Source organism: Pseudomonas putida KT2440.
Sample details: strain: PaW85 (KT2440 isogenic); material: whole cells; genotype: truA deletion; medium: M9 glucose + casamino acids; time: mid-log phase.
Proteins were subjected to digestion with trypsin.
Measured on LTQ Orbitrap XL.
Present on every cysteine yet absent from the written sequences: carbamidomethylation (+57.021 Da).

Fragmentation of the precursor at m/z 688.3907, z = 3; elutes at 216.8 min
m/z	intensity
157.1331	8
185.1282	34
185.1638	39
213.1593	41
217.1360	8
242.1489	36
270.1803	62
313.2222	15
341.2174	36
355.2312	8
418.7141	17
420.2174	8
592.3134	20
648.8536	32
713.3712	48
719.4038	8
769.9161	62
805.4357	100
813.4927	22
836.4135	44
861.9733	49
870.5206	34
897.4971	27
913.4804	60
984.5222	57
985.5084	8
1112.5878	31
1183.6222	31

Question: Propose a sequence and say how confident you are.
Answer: VGLALALELAQAGHTVVSASR
How sure: confident, 99%

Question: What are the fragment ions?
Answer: 420.2174 (y4) | 719.4038 (y7) | 913.4804 (y9) | 984.5222 (y10) | 1112.5878 (y11) | 1183.6222 (y12) | 592.3134 (y12++) | 648.8536 (y13++) | 713.3712 (y14++) | 769.9161 (y15++) | 805.4357 (y16++) | 861.9733 (y17++) | 897.4971 (y18++) | 270.1803 (b3) | 341.2174 (b4) | 313.2222 (a4) | 157.1331 (internal LA-CO) | 185.1282 (internal LA) | 242.1489 (internal GLA) | 355.2312 (internal GLAL)

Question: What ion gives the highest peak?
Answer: m/z: 805.4357 | Ion: y16++ | Description: the last 16 residues (ALELAQAGHTVVSASR), charge 2+

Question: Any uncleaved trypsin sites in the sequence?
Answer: Zero.